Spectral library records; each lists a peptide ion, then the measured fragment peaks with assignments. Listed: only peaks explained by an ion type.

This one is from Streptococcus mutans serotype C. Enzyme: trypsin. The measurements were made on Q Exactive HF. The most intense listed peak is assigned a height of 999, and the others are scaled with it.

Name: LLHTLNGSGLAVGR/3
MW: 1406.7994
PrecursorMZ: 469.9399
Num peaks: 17
110.07 311 imm. H
143.12 191 internal-GL-28
158.09 71 y1-17
171.11 84 internal-GL
175.12 238 y1
199.18 55 a2
215.11 66 y2-17
232.14 110 y2
331.21 387 y3
402.25 999 y4
465.28 67 b4
515.33 185 y5
572.35 331 y6
659.39 62 y7
716.40 77 y8
875.48 60 b9-18
893.49 72 b9
Certainty: firm

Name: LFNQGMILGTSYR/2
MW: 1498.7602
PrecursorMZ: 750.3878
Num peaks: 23
120.08 441 imm. F
136.08 158 imm. Y
175.12 121 y1
233.16 578 a2
243.11 216 internal-NQ
261.16 224 b2
262.12 97 internal-FN
300.13 123 internal-NQG
321.15 42 y2-17
375.20 100 b3
390.18 31 internal-FNQ
425.21 112 y3
526.26 99 y4
566.26 36 y5-17
583.28 747 y5
679.34 33 y6-17
696.37 708 y6
809.45 484 y7
940.50 279 y8
997.51 999 y9
1125.57 308 y10
1222.59 57 y11-17
1239.61 426 y11
Certainty: firm

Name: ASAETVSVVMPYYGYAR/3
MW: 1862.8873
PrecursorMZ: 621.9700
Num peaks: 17
136.08 195 imm. Y
175.12 99 y1
212.10 103 b3-18
230.11 50 b3
233.13 207 internal-PY-28
261.12 104 internal-PY
445.21 42 y7^2
466.24 154 y4
541.26 49 b6-18
628.29 50 b7-18
629.30 347 y5
646.30 36 b7
727.36 46 b8-18
792.37 244 y6
889.42 999 y7
1020.45 197 y8
1119.53 47 y9
Certainty: firm

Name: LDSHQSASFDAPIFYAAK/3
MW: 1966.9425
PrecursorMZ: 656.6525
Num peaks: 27
136.08 258 imm. Y
147.11 118 y1
183.15 635 internal-PI-28
200.14 381 y2-18
201.12 214 a2
207.11 310 internal-SF-28
211.14 350 internal-PI
218.15 125 y2
235.11 214 internal-SF
263.10 221 internal-FD
289.19 340 y3
350.13 201 internal-SFD
358.21 244 internal-PIF
382.17 211 internal-FYA
405.23 575 y7^2
452.25 369 y4
581.27 297 b5
599.32 894 y5
712.40 460 y6
721.32 249 b7-18
739.33 246 b7
808.36 364 b8-18
809.46 999 y7
826.36 288 b8
880.49 185 y8
995.51 357 y9
1088.46 340 b10
Certainty: firm